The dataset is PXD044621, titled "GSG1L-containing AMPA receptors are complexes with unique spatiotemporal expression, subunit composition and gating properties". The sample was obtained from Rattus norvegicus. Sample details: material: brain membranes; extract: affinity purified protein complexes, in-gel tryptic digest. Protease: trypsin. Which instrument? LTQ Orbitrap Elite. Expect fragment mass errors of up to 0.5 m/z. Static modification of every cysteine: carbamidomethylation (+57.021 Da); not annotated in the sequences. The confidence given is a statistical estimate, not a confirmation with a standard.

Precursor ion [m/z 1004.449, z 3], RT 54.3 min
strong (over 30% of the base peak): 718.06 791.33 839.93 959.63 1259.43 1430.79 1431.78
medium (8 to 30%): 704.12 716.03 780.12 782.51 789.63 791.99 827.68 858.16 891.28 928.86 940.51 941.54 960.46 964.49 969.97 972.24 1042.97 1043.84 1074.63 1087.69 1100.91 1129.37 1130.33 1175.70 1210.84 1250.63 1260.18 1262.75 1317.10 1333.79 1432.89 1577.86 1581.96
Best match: SYEDPYGDDRVHFPASTDYSTQYGLK
How sure: firm, 99%
Modifications: none; Explained intensity: 65%; Cleavages seen: 13 of 25; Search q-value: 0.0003; Observed mass: 3010.325 Da
Identified fragments:
959.63 y8
1074.63 y9
1175.70 y10
1262.75 y11
1333.79 y12
1430.79 y13
716.03 y13^2
1577.86 y14
789.63 y14^2
858.16 y15^2
1100.91 y19^2
1129.37 y20^2
1210.84 y21^2
1259.43 y22^2
1317.10 y23^2
718.06 b12^2
791.33 b13^2
782.51 b13-18^2
839.93 b14^2 or y22^3
960.46 y8 iso1
1431.78 y13 iso1